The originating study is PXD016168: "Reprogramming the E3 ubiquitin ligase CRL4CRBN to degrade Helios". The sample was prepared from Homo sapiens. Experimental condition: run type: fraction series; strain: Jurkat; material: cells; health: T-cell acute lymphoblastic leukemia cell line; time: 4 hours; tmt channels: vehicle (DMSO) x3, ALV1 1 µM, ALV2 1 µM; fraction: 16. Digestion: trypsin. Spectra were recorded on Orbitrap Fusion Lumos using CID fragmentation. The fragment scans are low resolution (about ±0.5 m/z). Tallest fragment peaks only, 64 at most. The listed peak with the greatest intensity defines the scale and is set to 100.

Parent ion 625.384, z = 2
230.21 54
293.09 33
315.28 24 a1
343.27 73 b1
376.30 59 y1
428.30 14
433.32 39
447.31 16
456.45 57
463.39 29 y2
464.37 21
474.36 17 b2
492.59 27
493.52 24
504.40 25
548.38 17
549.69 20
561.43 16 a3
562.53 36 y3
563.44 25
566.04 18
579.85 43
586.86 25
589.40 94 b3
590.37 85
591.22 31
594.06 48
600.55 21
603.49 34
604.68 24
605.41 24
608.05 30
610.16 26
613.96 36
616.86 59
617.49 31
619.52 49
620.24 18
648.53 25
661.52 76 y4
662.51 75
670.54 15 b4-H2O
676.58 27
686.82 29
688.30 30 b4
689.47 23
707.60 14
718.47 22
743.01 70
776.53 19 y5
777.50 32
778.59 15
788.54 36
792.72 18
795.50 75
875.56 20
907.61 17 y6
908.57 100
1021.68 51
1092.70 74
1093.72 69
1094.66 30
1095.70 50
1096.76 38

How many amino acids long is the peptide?
Residue count: 7.

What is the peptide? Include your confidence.
* [+229.1629]-LMDVVSK[+229.1629] (confidence 99%)

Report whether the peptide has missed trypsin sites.
No missed sites.

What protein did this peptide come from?
Chondroitin sulfate glucuronyltransferase (CHPF2, Q9P2E5), residues 576 to 582.